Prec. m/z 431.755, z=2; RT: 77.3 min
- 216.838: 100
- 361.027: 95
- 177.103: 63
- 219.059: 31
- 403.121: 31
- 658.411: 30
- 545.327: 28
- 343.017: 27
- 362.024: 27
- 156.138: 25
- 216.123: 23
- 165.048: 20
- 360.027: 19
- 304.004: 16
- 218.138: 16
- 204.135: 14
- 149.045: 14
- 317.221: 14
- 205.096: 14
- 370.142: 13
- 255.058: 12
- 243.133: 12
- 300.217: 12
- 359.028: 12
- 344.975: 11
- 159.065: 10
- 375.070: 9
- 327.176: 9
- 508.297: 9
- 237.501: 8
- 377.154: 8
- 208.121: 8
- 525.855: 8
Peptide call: GFLEVLGK (98%)
Molecular formula: C41H67N9O11 | Matched intensity: 22% | Bonds covered: 4 of 7 | Species: Danio rerio | Observed mass: 861.495 Da
Ions assigned:
177.103 → a2
204.135 → y2
205.096 → b2
317.221 → y3
545.327 → y5
658.411 → y6

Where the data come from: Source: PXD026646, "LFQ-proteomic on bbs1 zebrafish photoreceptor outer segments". organism=Danio rerio. Sample details: material: photoreceptor outer segments (retina); genotype: bbs1 knockout; time: adult, 5 months; extract: sucrose gradient enriched outer segments. Enzymatic digestion was performed using trypsin. MS instrument: Q Exactive HF | fragmentation: HCD.